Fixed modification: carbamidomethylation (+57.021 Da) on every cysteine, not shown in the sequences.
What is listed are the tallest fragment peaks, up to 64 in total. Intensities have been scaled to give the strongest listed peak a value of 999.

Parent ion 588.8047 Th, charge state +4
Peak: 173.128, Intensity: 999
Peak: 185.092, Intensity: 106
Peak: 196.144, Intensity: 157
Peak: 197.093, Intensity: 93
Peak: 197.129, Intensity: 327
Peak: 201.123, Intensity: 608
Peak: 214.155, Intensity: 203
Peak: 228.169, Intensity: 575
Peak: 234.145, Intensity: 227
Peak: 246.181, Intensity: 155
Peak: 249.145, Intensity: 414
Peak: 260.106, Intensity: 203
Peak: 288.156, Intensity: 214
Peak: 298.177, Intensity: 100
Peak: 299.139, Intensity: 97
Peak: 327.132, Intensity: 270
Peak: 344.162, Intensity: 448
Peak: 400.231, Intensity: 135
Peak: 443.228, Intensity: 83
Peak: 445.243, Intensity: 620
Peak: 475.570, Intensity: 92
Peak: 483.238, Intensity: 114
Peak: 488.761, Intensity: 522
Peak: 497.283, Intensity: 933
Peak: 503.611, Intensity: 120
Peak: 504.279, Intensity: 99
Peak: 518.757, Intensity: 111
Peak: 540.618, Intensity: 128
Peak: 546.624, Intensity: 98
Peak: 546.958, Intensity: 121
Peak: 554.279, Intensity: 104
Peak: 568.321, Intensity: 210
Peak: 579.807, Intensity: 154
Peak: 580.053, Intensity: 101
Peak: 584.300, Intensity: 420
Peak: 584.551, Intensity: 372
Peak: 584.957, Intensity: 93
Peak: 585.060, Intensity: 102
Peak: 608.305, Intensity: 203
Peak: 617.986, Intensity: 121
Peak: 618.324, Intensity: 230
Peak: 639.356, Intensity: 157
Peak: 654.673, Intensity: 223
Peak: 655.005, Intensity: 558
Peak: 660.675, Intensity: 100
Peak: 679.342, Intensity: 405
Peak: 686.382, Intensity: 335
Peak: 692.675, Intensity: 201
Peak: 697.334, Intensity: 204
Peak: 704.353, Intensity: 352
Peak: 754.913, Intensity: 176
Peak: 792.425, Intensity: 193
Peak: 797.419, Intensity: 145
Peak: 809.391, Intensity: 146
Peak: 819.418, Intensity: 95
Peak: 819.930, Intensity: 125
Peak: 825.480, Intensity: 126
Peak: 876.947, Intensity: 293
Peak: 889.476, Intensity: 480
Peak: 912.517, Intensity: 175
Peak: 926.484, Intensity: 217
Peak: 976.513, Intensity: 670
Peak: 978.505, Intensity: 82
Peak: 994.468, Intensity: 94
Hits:
#1 QIMQVDEHARPQTTLEQLSK (0.90)
Mods: none
Elemental formula: C99H166N30O34S
Bonds covered: 8 of 19
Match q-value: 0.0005
Species: Equus caballus
Annotated peaks:
Peak: 173.128, Intensity: 999 (?)
Peak: 185.092, Intensity: 106 (?)
Peak: 196.144, Intensity: 157 (?)
Peak: 197.093, Intensity: 93 (?)
Peak: 197.129, Intensity: 327 (?)
Peak: 201.123, Intensity: 608 (?)
Peak: 214.155, Intensity: 203 (a(2)+)
Peak: 228.169, Intensity: 575 (?)
Peak: 234.145, Intensity: 227 (y(2)+)
Peak: 246.181, Intensity: 155 (?)
Peak: 249.145, Intensity: 414 (?)
Peak: 260.106, Intensity: 203 (?)
Peak: 288.156, Intensity: 214 (?)
Peak: 298.177, Intensity: 100 (?)
Peak: 299.139, Intensity: 97 (?)
Peak: 327.132, Intensity: 270 (?)
Peak: 344.162, Intensity: 448 (?)
Peak: 400.231, Intensity: 135 (?)
Peak: 443.228, Intensity: 83 (?)
Peak: 445.243, Intensity: 620 (?)
Peak: 475.570, Intensity: 92 (?)
Peak: 483.238, Intensity: 114 (b(4)-H2O+)
Peak: 488.761, Intensity: 522 (?)
Peak: 497.283, Intensity: 933 (?)
Peak: 503.611, Intensity: 120 (y(13)+++)
Peak: 504.279, Intensity: 99 (?)
Peak: 518.757, Intensity: 111 (?)
Peak: 540.618, Intensity: 128 (?)
Peak: 546.624, Intensity: 98 (y(14)+++)
Peak: 546.958, Intensity: 121 (y(14)+++ iso1)
Peak: 554.279, Intensity: 104 (?)
Peak: 568.321, Intensity: 210 (?)
Peak: 579.807, Intensity: 154 (?)
Peak: 580.053, Intensity: 101 (?)
Peak: 584.300, Intensity: 420 (precursor-H2O++++)
Peak: 584.551, Intensity: 372 (precursor-NH3++++)
Peak: 584.957, Intensity: 93 (y(15)+++)
Peak: 585.060, Intensity: 102 (?)
Peak: 608.305, Intensity: 203 (?)
Peak: 617.986, Intensity: 121 (y(16)+++)
Peak: 618.324, Intensity: 230 (y(16)+++ iso1)
Peak: 639.356, Intensity: 157 (?)
Peak: 654.673, Intensity: 223 (?)
Peak: 655.005, Intensity: 558 (?)
Peak: 660.675, Intensity: 100 (y(17)+++)
Peak: 679.342, Intensity: 405 (?)
Peak: 686.382, Intensity: 335 (y(12)++)
Peak: 692.675, Intensity: 201 (?)
Peak: 697.334, Intensity: 204 (b(6)-H2O+)
Peak: 704.353, Intensity: 352 (y(18)+++)
Peak: 754.913, Intensity: 176 (y(13)++)
Peak: 792.425, Intensity: 193 (?)
Peak: 797.419, Intensity: 145 (?)
Peak: 809.391, Intensity: 146 (b(14)-H2O++)
Peak: 819.418, Intensity: 95 (y(14)++)
Peak: 819.930, Intensity: 125 (?)
Peak: 825.480, Intensity: 126 (?)
Peak: 876.947, Intensity: 293 (y(15)++)
Peak: 889.476, Intensity: 480 (?)
Peak: 912.517, Intensity: 175 (?)
Peak: 926.484, Intensity: 217 (y(16)++)
Peak: 976.513, Intensity: 670 (?)
Peak: 978.505, Intensity: 82 (?)
Peak: 994.468, Intensity: 94 (b(17)-H2O++)

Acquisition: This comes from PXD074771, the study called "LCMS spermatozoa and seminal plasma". Organism of origin: Equus caballus. Sample details: material: spermatozoa (semen pellet). For digestion, trypsin was used. The instrument in this experiment was Q Exactive HF; ions were fragmented by HCD.